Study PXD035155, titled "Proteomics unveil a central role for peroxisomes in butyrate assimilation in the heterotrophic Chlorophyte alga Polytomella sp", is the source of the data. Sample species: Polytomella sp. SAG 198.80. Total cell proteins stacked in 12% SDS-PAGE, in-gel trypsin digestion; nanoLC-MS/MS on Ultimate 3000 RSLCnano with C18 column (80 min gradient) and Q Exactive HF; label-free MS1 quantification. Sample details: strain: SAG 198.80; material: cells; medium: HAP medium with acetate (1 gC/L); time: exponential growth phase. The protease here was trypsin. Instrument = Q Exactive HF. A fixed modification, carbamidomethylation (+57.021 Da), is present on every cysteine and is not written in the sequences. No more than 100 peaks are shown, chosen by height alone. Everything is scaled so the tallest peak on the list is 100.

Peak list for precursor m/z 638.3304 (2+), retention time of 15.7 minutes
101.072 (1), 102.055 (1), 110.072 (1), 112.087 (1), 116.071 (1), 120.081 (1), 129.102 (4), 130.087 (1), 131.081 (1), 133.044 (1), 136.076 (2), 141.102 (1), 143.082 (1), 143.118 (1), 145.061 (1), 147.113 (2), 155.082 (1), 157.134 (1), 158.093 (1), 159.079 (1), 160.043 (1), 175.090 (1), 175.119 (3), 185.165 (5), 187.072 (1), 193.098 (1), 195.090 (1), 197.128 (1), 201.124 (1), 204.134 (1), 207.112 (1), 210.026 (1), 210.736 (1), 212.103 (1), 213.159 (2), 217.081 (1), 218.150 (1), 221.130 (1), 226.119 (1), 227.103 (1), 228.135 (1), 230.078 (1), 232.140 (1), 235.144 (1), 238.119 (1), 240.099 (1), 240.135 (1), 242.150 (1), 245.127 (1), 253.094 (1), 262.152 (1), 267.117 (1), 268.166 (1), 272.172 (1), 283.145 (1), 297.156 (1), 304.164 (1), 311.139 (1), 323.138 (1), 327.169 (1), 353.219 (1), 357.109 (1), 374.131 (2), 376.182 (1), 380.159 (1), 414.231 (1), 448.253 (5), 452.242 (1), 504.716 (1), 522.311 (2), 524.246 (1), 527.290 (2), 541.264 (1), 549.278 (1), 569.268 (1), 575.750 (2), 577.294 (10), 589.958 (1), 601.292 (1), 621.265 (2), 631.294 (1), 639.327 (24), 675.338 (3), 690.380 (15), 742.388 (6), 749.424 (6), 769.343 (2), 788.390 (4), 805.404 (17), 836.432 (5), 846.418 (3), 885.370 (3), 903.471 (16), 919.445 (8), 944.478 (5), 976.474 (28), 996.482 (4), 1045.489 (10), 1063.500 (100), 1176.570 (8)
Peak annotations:
* 175.119 = y1 +R
* 262.152 = y2 +S
* 448.253 = y4 +SV
* 577.294 = y5 +E
* 690.380 = y6 +I
* 805.404 = y7 +D
* 919.445 = y8 +N
* 976.474 = y9 +G
* 1063.500 = y10 +S
* 1176.570 = y11 +L
* 213.159 = b2 +VL
* 158.093 = y1-NH3
* 245.127 = y2-NH3
* 1045.489 = y10-H2O
* 185.165 = a2
* 145.061 = internal SG
* 201.124 = internal LS
* 217.081 = internal ES
* 230.078 = internal ND
* 374.131 = internal SGND
* 102.055 = immonium E
* 112.087 = immonium R-NH3
First choice: VLSGNDIESVSR (prob. 99%)
Mods: none; Calculated mass: 1274.6466 Da; Precursor mass error: -0.3 ppm; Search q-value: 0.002; Protein: Large ribosomal subunit protein uL6 alpha-beta domain-containing protein (PPAR00522_LOCUS15896, A0A6U0XEJ6); Protein positions: 146-157; Termini: one end was not made by the enzyme